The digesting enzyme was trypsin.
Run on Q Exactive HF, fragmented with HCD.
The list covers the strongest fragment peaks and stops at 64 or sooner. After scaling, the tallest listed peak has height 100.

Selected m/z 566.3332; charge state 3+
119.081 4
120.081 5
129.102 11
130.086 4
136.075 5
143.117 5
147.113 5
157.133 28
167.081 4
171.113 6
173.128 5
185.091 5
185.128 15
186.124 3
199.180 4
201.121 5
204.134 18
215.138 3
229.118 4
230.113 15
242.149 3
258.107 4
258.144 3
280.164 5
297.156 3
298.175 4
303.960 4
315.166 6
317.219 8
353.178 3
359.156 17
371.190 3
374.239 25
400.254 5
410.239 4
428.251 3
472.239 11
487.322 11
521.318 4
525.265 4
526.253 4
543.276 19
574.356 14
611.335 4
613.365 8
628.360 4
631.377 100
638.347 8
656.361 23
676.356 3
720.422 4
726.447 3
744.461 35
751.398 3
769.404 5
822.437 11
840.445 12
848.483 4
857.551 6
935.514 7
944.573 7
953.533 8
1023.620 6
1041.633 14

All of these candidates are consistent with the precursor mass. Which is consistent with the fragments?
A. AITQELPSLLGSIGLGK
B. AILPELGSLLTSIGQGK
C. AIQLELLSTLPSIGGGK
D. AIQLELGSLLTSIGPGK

A: AITQELPSLLGSIGLGK. Count of matched b and y ions: 17 for A, 3 for B, 3 for C and 3 for D.

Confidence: 99%
Ion assignments:
| m/z | ion |
|---|---|
| 147.113 | y1 |
| 204.134 | y2 |
| 317.219 | y3 |
| 374.239 | y4 |
| 487.322 | y5 |
| 574.356 | y6 |
| 631.377 | y7 |
| 744.461 | y8 |
| 857.551 | y9 |
| 944.573 | y10 |
| 1041.633 | y11 |
| 521.318 | y11++ |
| 185.128 | b2 |
| 543.276 | b5 |
| 656.361 | b6 |
| 840.445 | b8 |
| 953.533 | b9 |
| 129.102 | y1-H2O |
| 130.086 | y1-NH3 |
| 186.124 | y2-H2O |
| 613.365 | y7-H2O |
| 726.447 | y8-H2O |
| 1023.620 | y11-H2O |
| 525.265 | b5-H2O |
| 526.253 | b5-NH3 |
| 638.347 | b6-H2O |
| 822.437 | b8-H2O |
| 935.514 | b9-H2O |
| 157.133 | a2 |
| 143.117 | internal LG-CO |
| 167.081 | internal PS-H2O |
| 171.113 | internal LG |
| 173.128 | internal SL-CO |
| 185.091 | internal PS |
| 201.121 | internal SL |
| 215.138 | internal IT |
| 230.113 | internal TQ |
| 258.107 | internal QE |
| 258.144 | internal LGS |
| 280.164 | internal LPS-H2O |
| 298.175 | internal LPS |
| 315.166 | internal GSIG |
| 359.156 | internal TQE |
| 371.190 | internal QEL |
| 472.239 | internal ITQE |